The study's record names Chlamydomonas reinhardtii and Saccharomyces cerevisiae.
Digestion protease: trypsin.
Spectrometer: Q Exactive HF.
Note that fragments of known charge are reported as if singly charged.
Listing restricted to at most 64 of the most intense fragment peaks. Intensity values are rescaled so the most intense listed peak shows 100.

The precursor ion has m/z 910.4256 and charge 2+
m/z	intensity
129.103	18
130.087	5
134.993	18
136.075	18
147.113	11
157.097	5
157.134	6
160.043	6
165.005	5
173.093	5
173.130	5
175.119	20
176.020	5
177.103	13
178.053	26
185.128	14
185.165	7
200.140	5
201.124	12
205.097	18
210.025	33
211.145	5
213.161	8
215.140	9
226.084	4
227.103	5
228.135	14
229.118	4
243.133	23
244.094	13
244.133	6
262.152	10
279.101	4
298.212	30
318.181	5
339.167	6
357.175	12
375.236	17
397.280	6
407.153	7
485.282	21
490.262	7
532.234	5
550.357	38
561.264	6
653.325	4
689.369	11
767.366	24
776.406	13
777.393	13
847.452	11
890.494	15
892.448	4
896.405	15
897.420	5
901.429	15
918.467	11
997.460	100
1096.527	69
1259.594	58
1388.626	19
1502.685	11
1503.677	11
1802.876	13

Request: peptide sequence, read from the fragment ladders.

Charge 2+ and m/z 910.4256 put the neutral mass of the precursor at 1818.837 Da.

Beginning at water plus a proton (19.018), read the y ions from the C-terminus:
y1 175.119: +156.101 = R
y2 262.152: +87.033 = S
y3 375.236: +113.084 = L/I
y4 490.262: +115.026 = D
y5 653.325: +163.063 = Y
y6 767.366: +114.041 = N
y7 896.405: +129.039 = E
y8 997.460: +101.055 = T
y9 1096.527: +99.067 = V
y10 1259.594: +163.067 = Y
y11 1388.626: +129.032 = E
y12 1502.685: +114.059 = N
End of the y ladder to MH+: 317.16 = residues left unassigned

b ions in order from the N-terminus, measured from a proton (1.007):
b2 205.097: +204.090 = possibly F + G (order not shown)
b3 318.181: +113.084 = L/I
b5 561.264: +243.083 = possibly D + Q, or E + N, or G + W (order not shown)

Reading, N- to C-terminus: [204.090]LNEYVTENYDLSR (unresolved stretches are given as masses). Leu and Ile weigh the same, so both are written L.

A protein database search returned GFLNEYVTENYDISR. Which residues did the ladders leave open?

- GF: calculated 204.090, observed 204.090
The whole peptide comes to 1818.842 Da, against 1818.837 measured.

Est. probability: 99%
Fragment matches:
  997.46 y8
  1096.53 y9
  1259.59 y10
  767.37 y6
  175.12 y1
  1388.63 y11
  136.08 imm(Y)
  205.10 b2
  375.24 y3
  896.41 y7
  901.43 precursor-H2O++
  228.14 internal-LN
  177.10 a2
  244.09 internal-NE
  357.18 internal-LNE
  201.12 internal-VT
  1503.68 y12 M+1
  1502.69 y12
  262.15 y2
  490.26 y4
  407.15 internal-NEY
  561.26 b5
  339.17 internal-LNE-H2O
  318.18 b3
  200.14 internal-LN-CO
  173.13 internal-VT-CO
  229.12 internal-DI
  653.33 y5
  226.08 internal-NE-H2O